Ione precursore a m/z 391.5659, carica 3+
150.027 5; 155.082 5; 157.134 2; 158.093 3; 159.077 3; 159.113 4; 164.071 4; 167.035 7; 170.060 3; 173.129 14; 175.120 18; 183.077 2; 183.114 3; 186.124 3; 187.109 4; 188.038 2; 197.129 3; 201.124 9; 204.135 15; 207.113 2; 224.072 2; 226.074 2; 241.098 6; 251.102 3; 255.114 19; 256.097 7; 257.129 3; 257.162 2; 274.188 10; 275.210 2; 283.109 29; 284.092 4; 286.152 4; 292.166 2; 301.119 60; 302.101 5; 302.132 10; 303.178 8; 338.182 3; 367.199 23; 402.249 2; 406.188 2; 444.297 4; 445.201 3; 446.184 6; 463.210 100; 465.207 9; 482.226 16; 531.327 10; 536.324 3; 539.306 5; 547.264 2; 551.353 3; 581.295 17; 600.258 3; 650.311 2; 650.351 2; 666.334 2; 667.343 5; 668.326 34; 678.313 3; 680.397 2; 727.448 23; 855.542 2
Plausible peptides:
1. LGM(+15.99)KPVSGIVR, 85%
Mods: oxidation on M3
Precursor error: +1.0 ppm
Order not shown by the fragments: L1-M3, P5-V6, G8-I9
Explained peaks:
175.120,y1
274.188,y2
444.297,y4
531.327,y5
727.448,y7
855.542,y8
158.093,y1-NH3
257.162,y2-NH3

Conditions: Digestion enzyme: trypsin. Instrument: Q Exactive; fragmentation: HCD.